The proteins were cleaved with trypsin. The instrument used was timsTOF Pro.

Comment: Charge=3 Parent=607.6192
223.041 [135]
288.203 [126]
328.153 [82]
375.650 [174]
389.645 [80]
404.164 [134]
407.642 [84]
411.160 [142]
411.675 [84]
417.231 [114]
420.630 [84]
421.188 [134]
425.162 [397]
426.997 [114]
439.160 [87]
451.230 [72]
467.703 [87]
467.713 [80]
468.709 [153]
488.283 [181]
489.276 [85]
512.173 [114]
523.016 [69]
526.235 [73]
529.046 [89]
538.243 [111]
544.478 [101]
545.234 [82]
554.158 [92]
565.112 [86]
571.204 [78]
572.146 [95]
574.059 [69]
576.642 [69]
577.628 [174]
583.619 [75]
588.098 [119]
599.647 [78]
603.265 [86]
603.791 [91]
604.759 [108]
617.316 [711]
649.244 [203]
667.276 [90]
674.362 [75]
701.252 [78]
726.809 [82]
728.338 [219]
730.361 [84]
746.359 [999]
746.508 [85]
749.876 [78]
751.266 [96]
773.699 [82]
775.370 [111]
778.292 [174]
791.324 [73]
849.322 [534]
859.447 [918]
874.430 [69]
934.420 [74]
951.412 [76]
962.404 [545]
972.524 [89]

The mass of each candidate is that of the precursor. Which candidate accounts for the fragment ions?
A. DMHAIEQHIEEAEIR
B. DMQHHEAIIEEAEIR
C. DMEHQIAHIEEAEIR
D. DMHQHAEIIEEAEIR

Answer: B
How many b and y ions does each candidate match? 7 for A, 13 for B, 7 for C and 11 for D.

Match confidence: 0.99
Peaks accounted for:
y6	746.359
y7	859.447
y5	617.316
b8	962.404
b7	849.322
b7^2	425.162
y6-18	728.338
b5	649.244
y4	488.283
b6	778.292
internal-HHE	404.164
y2	288.203
b9^2	538.243
b11^2	667.276
y8	972.524
b6^2	389.645